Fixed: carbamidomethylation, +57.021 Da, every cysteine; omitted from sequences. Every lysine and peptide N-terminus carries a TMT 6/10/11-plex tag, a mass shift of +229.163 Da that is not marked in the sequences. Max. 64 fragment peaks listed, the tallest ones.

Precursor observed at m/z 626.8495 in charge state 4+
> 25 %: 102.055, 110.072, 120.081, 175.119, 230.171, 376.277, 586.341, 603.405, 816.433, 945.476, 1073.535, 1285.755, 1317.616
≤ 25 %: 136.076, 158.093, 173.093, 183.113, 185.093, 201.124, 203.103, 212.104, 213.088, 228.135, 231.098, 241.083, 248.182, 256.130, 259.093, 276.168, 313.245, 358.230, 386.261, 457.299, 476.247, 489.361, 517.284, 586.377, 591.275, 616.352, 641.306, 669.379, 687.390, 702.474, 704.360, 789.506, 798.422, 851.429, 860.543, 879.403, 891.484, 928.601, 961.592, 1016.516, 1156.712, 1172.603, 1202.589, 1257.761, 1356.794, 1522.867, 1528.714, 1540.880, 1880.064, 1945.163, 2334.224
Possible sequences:
#1 NQKVVEEAPSIFLDAETR, 0.98
Modifications: only the fixed ones
Monoisotopic mass: 2503.3688 Da
Precursor error: +0.0 ppm
Explained intensity: 35%
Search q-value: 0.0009
Taxon: Homo sapiens
Precursor neutral mass: 2503.369 Da
Residues the ladder does not order: N1-V4, V5-E6, P9-S10, A15-E16
Fragment ions: imm. E 102.055; imm. F 120.081; y1-NH3 158.093; y1 175.119; intact tag 230.171; int. APS 256.130; y2 276.168; y4 476.247; y5 591.275; y6 704.360; y7 851.429; b4 928.601; b6 1156.712; a7 1257.761; b7 1285.755; b8 1356.794; b10-H2O 1522.867; b10 1540.880

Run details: Sample organism: Homo sapiens. Sample details: strain: iPSC line with NKX2-1 GFP and SFTPC tdTomato reporters; material: iPSC-derived alveolar epithelial type 2 cells; genotype: doxycycline-inducible KRAS G12D in AAVS1; extract: whole proteome; tmt mix: doxycycline vs vehicle. Digestion of the proteins employed trypsin. Note that the instrument was Q Exactive HF-X. Peaks come from MaxQuant's processed lists, in which most multiply charged fragments are given as 1+.